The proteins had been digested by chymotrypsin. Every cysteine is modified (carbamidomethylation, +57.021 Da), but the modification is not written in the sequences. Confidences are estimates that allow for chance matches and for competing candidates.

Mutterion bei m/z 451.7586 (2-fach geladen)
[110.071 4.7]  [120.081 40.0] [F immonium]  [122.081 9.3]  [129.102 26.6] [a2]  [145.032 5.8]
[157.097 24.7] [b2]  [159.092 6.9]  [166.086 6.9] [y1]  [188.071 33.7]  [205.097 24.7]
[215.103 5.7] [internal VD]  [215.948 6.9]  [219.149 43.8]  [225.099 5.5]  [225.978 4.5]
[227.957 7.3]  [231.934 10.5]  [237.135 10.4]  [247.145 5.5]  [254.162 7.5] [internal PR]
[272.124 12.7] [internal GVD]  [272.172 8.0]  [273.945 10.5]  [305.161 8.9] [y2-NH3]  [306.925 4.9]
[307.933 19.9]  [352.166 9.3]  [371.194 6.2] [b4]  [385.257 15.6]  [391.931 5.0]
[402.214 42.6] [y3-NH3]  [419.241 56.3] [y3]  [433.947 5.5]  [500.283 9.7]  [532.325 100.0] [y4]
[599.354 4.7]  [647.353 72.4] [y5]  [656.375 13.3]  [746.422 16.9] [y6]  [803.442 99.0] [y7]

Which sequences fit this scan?
VGVDIPRF [99%]